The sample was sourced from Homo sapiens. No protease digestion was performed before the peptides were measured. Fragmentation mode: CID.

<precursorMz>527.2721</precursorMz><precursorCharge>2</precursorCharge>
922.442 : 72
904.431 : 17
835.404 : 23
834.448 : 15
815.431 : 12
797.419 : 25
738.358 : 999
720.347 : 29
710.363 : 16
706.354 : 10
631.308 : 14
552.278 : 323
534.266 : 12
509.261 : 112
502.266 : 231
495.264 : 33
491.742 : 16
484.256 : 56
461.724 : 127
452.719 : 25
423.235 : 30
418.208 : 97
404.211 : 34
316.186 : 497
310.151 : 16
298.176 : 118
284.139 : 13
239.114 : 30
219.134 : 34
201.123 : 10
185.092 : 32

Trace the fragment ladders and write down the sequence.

With m/z 527.2721 and charge 2+, the precursor has a neutral mass of 1052.530 Da.

Beginning at water plus a proton (19.018), read the y ions from the C-terminus:
y2 219.134: +200.116 = tentatively L/I + S, or T + V, order unknown
y3 316.186: +97.052 = P
y4 502.266: +186.080 = W
y5 631.308: +129.042 = E
y7 815.431: +184.123 = tentatively A + L/I, order unknown
Spacing between the final y ion and MH+: 238.11 = tentatively H + T, order unknown

b ladder as read from the N-terminus, with a proton (1.007) as the base:
b2 239.114: +238.107 = tentatively H + T, order unknown
b3 310.151: +71.037 = A
b4 423.235: +113.084 = L/I
b5 552.278: +129.043 = E
b6 738.358: +186.080 = W
b7 835.404: +97.046 = P
b8 922.442: +87.038 = S
Remaining mass between the last b ion and MH+ - H2O: 113.08 = L/I

Combined: (238.107 Da)ALEWPSL. These steps give only the mass of each gap. L is written for L/I.

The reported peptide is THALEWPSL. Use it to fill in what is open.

238.107 Da is TH, whose residues add up to 238.107.
The peptide's calculated mass is 1052.529 Da.

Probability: 0.99
Assigned peaks: 185.092 [int PS] | 201.123 [y2-H2O] | 219.134 [y2] | 239.114 [b2] | 284.139 [int WP] | 298.176 [y3-H2O] | 310.151 [b3] | 316.186 [y3] | 418.208 [b7++] | 423.235 [b4] | 452.719 [b8-H2O++] | 461.724 [b8++] | 484.256 [y4-H2O] | 502.266 [y4] | 534.266 [b5-H2O] | 552.278 [b5] | 631.308 [y5] | 710.363 [a6] | 720.347 [b6-H2O] | 738.358 [b6] | 797.419 [y7-H2O] | 815.431 [y7] | 835.404 [b7] | 904.431 [b8-H2O] | 922.442 [b8]